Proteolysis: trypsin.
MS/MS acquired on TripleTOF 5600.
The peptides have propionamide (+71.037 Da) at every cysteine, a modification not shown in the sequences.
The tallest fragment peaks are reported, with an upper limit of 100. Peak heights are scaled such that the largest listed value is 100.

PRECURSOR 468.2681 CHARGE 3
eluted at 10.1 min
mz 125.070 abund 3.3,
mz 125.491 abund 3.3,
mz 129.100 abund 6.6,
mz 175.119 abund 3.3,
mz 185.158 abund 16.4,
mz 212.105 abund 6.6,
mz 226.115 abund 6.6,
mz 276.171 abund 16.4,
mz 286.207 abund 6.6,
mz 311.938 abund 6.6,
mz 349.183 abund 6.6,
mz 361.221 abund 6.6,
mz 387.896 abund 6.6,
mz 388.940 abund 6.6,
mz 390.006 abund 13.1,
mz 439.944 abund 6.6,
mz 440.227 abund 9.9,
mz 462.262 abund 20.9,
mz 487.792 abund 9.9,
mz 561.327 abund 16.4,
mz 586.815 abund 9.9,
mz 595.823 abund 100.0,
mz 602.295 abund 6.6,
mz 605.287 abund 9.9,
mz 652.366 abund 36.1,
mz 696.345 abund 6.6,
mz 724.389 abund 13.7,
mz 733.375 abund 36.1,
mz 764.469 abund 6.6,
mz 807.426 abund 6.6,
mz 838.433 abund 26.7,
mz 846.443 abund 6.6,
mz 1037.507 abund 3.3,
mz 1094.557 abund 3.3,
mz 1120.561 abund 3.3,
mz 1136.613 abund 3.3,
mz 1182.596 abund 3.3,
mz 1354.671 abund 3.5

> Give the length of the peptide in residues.
It contains 12 residues.

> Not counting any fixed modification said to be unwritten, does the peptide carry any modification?
No, nothing to report.

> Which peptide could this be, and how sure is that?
{"VLTDKLKEAETR": "almost certain"}

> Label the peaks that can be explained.
175.119 [y1], 276.171 [y2], 286.207 [a3], 462.262 [parent-H2O(3+)], 487.792 [y8(2+)], 586.815 [y10-H2O(2+)], 595.823 [y10(2+)], 605.287 [y5], 652.366 [y11(2+)], 733.375 [y6]

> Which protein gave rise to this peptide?
Tropomyosin alpha-1 chain (tpma, A0A8C4IJ64), residues 286 to 297; number of other genes with the same peptide: 3.

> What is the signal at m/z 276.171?
The ion observed at m/z 276.171 is y2. It represents the last 2 residues (TR), charge 1+.

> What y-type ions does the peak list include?
y1, y2, y5, y6, y8, y10 and y11.

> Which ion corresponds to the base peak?
The ion at m/z 595.823 is y10(2+), corresponding to the last 10 residues (TDKLKEAETR), charge 2+.